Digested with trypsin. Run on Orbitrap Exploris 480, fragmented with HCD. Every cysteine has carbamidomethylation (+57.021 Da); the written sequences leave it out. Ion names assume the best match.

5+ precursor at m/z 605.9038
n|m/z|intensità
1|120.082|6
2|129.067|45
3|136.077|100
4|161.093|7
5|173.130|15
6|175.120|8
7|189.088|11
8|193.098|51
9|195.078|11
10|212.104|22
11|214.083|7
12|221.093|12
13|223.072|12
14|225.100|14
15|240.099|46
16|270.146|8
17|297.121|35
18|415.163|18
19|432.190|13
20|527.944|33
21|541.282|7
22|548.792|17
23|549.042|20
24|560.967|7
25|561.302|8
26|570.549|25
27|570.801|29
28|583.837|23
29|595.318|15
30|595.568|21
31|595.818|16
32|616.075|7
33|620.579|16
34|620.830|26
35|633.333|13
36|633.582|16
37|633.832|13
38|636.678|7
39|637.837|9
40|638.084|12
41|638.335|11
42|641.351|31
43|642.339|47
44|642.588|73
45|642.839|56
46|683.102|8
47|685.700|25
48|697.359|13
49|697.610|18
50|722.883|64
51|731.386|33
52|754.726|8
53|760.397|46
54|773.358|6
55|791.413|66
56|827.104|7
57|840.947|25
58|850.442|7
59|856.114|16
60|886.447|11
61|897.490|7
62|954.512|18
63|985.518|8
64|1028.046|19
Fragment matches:
| m/z | ion |
|---|---|
| 175.120 | y1 |
| 583.837 | y10++ |
| 641.351 | y11++ |
| 722.883 | y12++ |
| 791.413 | y13++ |
| 527.944 | y13+++ |
| 840.947 | y14++ |
| 560.967 | y14+++ |
| 897.490 | y15++ |
| 954.512 | y16++ |
| 636.678 | y16+++ |
| 1028.046 | y17++ |
| 685.700 | y17+++ |
| 731.386 | y18+++ |
| 760.397 | y19+++ |
| 827.104 | y21+++ |
| 856.114 | y22+++ |
| 240.099 | b2 |
| 297.121 | b3 |
| 223.072 | b2-NH3 |
| 212.104 | a2 |
| 161.093 | internal-ST-CO |
| 189.088 | internal-ST |
| 193.098 | internal-GY-CO |
| 221.093 | internal-GY |
| 225.100 | internal-SH |
| 120.082 | F immonium |
| 136.077 | Y immonium |
| 561.302 | y14+++ iso1 |
Top hit: [-17.0265]-QQGYSTVSHFNIVHYDCHLAAVRLAR
P(correct): 0.99
Next best: none in contention
Molecular formula: C134H201N41O38S
Intensity explained: 54%
Cleavages seen: 15 of 25
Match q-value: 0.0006
Measured neutral mass: 3024.483 Da
Order not shown by the fragments: Q1-Q2, T6-V7, C17-A25